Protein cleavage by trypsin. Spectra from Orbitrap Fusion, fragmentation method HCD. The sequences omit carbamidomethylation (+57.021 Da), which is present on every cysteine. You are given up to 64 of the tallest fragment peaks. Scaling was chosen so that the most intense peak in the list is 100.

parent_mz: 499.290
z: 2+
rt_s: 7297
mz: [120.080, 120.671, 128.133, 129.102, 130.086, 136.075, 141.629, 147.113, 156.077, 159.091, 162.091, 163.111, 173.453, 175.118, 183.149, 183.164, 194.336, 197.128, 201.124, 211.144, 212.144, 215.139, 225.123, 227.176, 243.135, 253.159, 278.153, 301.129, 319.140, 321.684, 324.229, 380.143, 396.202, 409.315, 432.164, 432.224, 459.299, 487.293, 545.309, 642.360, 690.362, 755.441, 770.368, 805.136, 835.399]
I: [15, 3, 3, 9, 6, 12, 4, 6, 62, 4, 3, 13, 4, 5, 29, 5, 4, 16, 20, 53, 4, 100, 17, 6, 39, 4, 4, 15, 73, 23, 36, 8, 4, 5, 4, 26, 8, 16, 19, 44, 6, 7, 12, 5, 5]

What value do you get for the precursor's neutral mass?
In daltons, 996.565, from (m/z − 1.00728) × 2.

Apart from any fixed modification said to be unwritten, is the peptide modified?
No reportable modification.

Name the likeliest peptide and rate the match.
ELLPLIYH
Conf.: 99%
Lower-ranked matches: none

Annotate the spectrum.
215.139 -> a2 | 319.140 -> y2 | 156.077 -> y1 | 211.144 -> int. LP | 642.360 -> y5 | 243.135 -> b2 | 324.229 -> int. LLP | 183.149 -> int. LP-CO | 432.224 -> y3 | 321.684 -> y5(2+) | 545.309 -> y4 | 225.123 -> b2-H2O | 487.293 -> int. PLIY | 301.129 -> y2-H2O | 136.075 -> imm Y | 755.441 -> y6 | 227.176 -> int. LL

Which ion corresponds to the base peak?
The signal at m/z 215.139 is annotated a2: the first 2 residues (EL), charge 1+, minus CO.